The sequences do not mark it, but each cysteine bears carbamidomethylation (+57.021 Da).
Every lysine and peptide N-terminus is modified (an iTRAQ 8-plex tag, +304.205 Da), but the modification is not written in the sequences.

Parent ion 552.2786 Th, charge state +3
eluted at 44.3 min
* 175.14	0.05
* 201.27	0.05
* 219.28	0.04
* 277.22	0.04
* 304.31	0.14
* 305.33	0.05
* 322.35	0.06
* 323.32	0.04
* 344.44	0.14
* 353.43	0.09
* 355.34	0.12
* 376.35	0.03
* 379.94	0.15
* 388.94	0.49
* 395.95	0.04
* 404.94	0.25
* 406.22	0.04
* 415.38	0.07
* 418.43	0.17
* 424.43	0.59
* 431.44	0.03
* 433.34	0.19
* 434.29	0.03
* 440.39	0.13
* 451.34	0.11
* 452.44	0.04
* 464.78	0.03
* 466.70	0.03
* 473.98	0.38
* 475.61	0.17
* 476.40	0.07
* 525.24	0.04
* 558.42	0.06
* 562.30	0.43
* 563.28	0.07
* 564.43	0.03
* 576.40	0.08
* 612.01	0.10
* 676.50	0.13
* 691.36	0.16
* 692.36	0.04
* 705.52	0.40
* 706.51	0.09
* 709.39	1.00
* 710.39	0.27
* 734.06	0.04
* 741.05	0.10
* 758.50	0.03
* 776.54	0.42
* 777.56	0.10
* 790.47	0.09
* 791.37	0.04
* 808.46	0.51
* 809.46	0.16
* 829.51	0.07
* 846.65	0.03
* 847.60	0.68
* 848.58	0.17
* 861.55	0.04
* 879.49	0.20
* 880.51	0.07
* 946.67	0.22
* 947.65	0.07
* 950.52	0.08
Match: LGTEAAVM(ox)EEER (prob. 0.99)
Mods: oxidation on M8
Formula: C61[13C]7H115N18[15N]O26S
Calculated mass: 1653.8187 Da
Intensity explained: 85%
Backbone bonds with an ion: 10 of 11
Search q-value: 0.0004
Neutral mass: 1653.814 Da
Peak labels:
* 175.14	0.05 = y1
* 201.27	0.05 = none
* 219.28	0.04 = none
* 277.22	0.04 = none
* 304.31	0.14 = y2
* 305.33	0.05 = none
* 322.35	0.06 = none
* 323.32	0.04 = none
* 344.44	0.14 = none
* 353.43	0.09 = b4++
* 355.34	0.12 = y5++
* 376.35	0.03 = none
* 379.94	0.15 = none
* 388.94	0.49 = b5++
* 395.95	0.04 = none
* 404.94	0.25 = y6++
* 406.22	0.04 = none
* 415.38	0.07 = none
* 418.43	0.17 = b1
* 424.43	0.59 = b6++
* 431.44	0.03 = none
* 433.34	0.19 = y3
* 434.29	0.03 = y3 isotope
* 440.39	0.13 = y7++
* 451.34	0.11 = none
* 452.44	0.04 = none
* 464.78	0.03 = none
* 466.70	0.03 = none
* 473.98	0.38 = b7++
* 475.61	0.17 = none
* 476.40	0.07 = none
* 525.24	0.04 = none
* 558.42	0.06 = b3-H2O
* 562.30	0.43 = y4
* 563.28	0.07 = y4 isotope
* 564.43	0.03 = none
* 576.40	0.08 = b3
* 612.01	0.10 = b9++
* 676.50	0.13 = b10++
* 691.36	0.16 = y5-H2O
* 692.36	0.04 = none
* 705.52	0.40 = b4
* 706.51	0.09 = b4 isotope
* 709.39	1.00 = y5
* 710.39	0.27 = y5 isotope
* 734.06	0.04 = none
* 741.05	0.10 = b11++
* 758.50	0.03 = b5-H2O
* 776.54	0.42 = b5
* 777.56	0.10 = b5 isotope
* 790.47	0.09 = y6-H2O
* 791.37	0.04 = y6-H2O isotope
* 808.46	0.51 = y6
* 809.46	0.16 = y6 isotope
* 829.51	0.07 = none
* 846.65	0.03 = none
* 847.60	0.68 = b6
* 848.58	0.17 = b6 isotope
* 861.55	0.04 = none
* 879.49	0.20 = y7
* 880.51	0.07 = y7 isotope
* 946.67	0.22 = b7
* 947.65	0.07 = b7 isotope
* 950.52	0.08 = y8

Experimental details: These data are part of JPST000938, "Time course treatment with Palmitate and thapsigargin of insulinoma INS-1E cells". Taxonomy: Rattus rattus. Experimental condition: material: INS-1E insulinoma cells; strain: INS-1E. The digesting enzyme was trypsin. Instrument: LTQ Orbitrap Velos, CID. Low-resolution MS/MS; allow 0.5 m/z on fragment masses.